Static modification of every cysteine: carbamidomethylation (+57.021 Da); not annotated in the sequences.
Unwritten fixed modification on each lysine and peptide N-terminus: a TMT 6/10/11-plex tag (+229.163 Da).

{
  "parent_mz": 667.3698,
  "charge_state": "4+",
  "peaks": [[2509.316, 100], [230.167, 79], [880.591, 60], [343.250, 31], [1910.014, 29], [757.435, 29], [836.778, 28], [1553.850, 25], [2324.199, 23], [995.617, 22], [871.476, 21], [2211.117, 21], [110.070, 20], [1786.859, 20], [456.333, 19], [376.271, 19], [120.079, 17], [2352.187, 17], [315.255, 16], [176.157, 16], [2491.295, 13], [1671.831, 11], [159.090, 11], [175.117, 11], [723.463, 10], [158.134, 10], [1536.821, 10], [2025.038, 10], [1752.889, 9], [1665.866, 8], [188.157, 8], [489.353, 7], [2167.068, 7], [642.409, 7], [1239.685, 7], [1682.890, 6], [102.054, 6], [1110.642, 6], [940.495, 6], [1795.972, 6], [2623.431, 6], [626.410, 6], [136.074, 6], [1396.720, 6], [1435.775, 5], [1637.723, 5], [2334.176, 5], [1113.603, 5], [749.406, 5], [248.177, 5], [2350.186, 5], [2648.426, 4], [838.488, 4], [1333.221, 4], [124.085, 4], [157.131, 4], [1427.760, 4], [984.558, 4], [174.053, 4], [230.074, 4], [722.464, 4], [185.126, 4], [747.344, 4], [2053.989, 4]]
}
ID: ILWDNIETGREDDFKK 0.99
Formula: C112[13C]12H195N26[15N]3O35; Calculated monoisotopic mass: 2665.4684 Da; Cleavages seen: 12 of 15; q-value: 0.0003; Protein match: Metalloendopeptidase (NEMVEDRAFT_v1g79650, A7RFI2); Protein's organism: Nematostella vectensis
Explained peaks: y(1) +K (376.271); y(3) +FK (880.591); y(4) +D (995.617); y(5) +D (1110.642); y(6) +E (1239.685); y(9) +TGR (1553.850); y(10) +E (1682.890); y(11) +I (1795.972); y(12) +N (1910.014); y(13) +D (2025.038); y(14) +W (2211.117); y(15) +L (2324.199); b(1) +I (343.250); b(2) +L (456.333); b(3) +W (642.409); b(4) +D (757.435); b(5) +N (871.476); b(6) +I (984.558); b(7) +E (1113.603); b(10) +TGR (1427.760); b(12) +ED (1671.831); b(13) +D (1786.859); y(8)-NH3 (1435.775); y(9)-NH3 (1536.821); y(10)-NH3 (1665.866); a(1) (315.255); DN internal (230.074); imm E (102.054); imm F (120.079); imm W (159.090); cleaved tag (230.167)

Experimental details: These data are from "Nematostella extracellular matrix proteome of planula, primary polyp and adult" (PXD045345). Taxonomy: Nematostella vectensis. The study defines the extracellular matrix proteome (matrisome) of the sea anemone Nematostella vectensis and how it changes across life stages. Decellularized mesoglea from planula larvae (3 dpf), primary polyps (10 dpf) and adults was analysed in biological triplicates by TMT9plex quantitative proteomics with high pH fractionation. Experimental condition: material: decellularized mesoglea (extracellular matrix). Digestion of the proteins employed trypsin. The instrument was Q Exactive.